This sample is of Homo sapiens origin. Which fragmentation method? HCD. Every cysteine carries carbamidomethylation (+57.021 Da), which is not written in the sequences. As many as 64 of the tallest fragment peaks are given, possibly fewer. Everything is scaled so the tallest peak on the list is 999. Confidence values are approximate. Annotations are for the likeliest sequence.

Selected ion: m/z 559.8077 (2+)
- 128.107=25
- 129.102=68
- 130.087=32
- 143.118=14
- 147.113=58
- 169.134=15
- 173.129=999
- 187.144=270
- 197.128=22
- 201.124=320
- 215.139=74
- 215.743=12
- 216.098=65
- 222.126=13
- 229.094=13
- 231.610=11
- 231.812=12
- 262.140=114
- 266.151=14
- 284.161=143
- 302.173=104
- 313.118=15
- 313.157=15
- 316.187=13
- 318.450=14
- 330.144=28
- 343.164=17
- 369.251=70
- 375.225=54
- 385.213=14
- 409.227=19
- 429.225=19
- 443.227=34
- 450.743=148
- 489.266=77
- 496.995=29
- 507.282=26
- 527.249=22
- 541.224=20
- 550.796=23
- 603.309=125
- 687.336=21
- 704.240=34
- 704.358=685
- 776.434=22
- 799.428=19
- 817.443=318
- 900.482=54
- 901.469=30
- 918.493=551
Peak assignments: y1-18 at 129.102, y1-17 at 130.087, y1 at 147.113, a2 at 173.129, internal-LT-28 at 187.144, internal-LT-18 at 197.128, b2 at 201.124, internal-LT at 215.139, internal-TN at 216.098, internal-NN at 229.094, y2 at 262.140, b3-18 at 284.161, b3 at 302.173, internal-TLT at 316.187, internal-TNN at 330.144, internal-NLD at 343.164, y3 at 375.225, y7^2 at 409.227, internal-LTNN at 443.227, y8-18^2 at 450.743, y4 at 489.266, y9-18^2 at 507.282, precursor-18^2 at 550.796, y5 at 603.309, y6-17 at 687.336, y6 at 704.358, y7-18 at 799.428, y7 at 817.443, y8-18 at 900.482, y8-17 at 901.469, y8 at 918.493
Top candidate: SLTLTNNLDK
P(correct): 0.99
Elemental formula: C47H83N13O18 | Bonds covered: 8 of 9 | Protein match: E3 ubiquitin-protein ligase TRIM69 (TRIM69, Q86WT6) | Residues the ladder does not order: S1-L2